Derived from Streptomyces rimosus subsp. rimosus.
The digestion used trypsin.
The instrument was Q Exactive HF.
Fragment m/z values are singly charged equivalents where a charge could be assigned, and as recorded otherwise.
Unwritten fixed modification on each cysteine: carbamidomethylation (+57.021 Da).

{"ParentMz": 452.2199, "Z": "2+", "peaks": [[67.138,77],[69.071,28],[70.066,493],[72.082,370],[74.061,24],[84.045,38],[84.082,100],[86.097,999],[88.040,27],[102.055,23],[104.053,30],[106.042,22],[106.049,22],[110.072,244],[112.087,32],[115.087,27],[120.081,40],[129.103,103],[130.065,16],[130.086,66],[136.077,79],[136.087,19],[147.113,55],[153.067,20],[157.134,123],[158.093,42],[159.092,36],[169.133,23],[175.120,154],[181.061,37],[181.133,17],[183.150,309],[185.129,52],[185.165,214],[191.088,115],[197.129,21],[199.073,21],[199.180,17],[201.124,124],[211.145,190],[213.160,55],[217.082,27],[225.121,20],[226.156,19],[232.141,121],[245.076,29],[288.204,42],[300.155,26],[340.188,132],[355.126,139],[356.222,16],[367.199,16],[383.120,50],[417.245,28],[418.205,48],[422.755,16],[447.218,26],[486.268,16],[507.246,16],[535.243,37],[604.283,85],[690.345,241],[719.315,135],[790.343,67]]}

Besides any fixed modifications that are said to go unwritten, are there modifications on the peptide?
Negative.

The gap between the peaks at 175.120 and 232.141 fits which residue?
The spacing comes out at 57.021. That corresponds to glycine (G), residue mass 57.021.

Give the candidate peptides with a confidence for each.
IADWADGR
Assignment confidence: very high, 99%

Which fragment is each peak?
86.097 (L/I immonium); 88.040 (D immonium); 112.087 (R-NH3 immonium); 157.134 (a2); 158.093 (y1-NH3); 159.092 (W immonium); 175.120 (y1); 185.129 (b2); 232.141 (y2); 300.155 (b3); 418.205 (y4); 604.283 (y5); 719.315 (y6); 790.343 (y7)